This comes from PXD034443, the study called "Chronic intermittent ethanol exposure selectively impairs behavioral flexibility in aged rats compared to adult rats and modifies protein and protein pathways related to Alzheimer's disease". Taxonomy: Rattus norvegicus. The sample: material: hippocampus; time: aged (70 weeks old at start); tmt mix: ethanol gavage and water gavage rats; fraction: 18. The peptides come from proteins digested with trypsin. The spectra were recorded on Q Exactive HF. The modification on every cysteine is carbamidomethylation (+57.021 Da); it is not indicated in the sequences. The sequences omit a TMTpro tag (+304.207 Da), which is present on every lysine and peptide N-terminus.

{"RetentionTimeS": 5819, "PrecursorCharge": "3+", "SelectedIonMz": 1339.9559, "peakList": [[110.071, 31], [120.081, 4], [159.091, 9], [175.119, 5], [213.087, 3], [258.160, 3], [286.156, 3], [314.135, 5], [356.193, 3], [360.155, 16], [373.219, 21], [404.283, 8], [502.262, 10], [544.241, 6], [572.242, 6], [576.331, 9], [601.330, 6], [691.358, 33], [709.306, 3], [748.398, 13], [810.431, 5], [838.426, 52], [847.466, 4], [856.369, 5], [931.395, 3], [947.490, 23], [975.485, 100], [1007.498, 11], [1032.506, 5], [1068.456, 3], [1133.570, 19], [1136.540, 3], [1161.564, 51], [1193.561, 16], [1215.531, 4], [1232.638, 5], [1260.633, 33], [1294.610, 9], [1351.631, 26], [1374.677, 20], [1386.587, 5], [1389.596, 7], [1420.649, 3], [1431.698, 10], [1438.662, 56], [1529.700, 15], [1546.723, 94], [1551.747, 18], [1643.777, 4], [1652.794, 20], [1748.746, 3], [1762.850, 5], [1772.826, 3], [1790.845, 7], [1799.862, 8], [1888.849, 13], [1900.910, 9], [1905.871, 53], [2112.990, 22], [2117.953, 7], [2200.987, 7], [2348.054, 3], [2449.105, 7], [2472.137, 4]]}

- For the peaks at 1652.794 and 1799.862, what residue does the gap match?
  The interval measures 147.068 and matches phenylalanine (F), residue mass 147.068.

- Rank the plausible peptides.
  VGDDFHWVNGDPFDPDTFTISGTGECVFVEPTR
Estimated confidence: 99%

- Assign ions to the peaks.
  immonium H (110.071); immonium F (120.081); immonium W (159.091); y1 (175.119); internal DP (213.087); internal WV-28 (258.160); internal WV (286.156); internal PDT (314.135); y3-17 (356.193); internal DPF (360.155); y3 (373.219); b1 (404.283); y4 (502.262); b3 (576.331); y5 (601.330); b4 (691.358); y6 (748.398); a5 (810.431); b5 (838.426); y7 (847.466); a6 (947.490); b6 (975.485); y8 (1007.498); a7 (1133.570); y9 (1136.540); b7 (1161.564); y10 (1193.561); a8 (1232.638); b8 (1260.633); y11 (1294.610); y12 (1351.631); b9 (1374.677); y13-18 (1420.649); b10 (1431.698); y13 (1438.662); b11-17 (1529.700); b11 (1546.723); y14 (1551.747); b12 (1643.777); y15 (1652.794); a13 (1762.850); b13-18 (1772.826); b13 (1790.845); y16 (1799.862); b14-17 (1888.849); y17 (1900.910); b14 (1905.871); y19 (2112.990); b16 (2117.953); b17-18 (2200.987); b18-18 (2348.054); b19-18 (2449.105); y22 (2472.137)